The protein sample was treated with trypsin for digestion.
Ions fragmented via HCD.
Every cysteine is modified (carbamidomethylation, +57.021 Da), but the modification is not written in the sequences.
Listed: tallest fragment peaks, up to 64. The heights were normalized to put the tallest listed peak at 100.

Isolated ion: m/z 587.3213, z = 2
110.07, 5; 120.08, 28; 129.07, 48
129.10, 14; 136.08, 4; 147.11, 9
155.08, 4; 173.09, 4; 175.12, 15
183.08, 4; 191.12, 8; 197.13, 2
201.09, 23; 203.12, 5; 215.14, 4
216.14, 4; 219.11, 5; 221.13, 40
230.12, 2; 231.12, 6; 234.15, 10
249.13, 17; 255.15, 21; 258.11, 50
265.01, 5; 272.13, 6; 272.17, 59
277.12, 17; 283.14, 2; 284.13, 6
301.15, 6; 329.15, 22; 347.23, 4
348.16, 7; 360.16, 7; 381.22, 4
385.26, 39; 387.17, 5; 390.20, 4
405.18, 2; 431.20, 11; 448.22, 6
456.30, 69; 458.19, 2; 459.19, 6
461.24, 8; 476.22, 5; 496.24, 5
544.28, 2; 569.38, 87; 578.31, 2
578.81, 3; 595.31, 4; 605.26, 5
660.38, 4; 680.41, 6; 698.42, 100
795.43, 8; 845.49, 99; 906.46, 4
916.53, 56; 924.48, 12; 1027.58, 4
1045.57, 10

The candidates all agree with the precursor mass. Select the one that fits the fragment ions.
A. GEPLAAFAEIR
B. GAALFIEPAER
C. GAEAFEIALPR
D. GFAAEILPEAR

Answer: C (GAEAFEIALPR).

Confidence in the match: secure
Peak identities:
175.12  y1
272.17  y2
385.26  y3
456.30  y4
569.38  y5
698.42  y6
845.49  y7
916.53  y8
1045.57  y9
129.07  b2
258.11  b3
329.15  b4
476.22  b5
605.26  b6
255.15  y2-NH3
680.41  y6-H2O
230.12  a3
301.15  a4
448.22  a5
578.31  p-H2O++
578.81  p-NH3++
173.09  int(AE-CO)
183.08  int(AE-H2O)
191.12  int(AF-CO)
201.09  int(AE)
219.11  int(AF)
249.13  int(FE-CO)
272.13  int(AEA)
277.12  int(FE)
348.16  int(EAF)
390.20  int(FEI)
461.24  int(AFEI)
120.08  imm(F)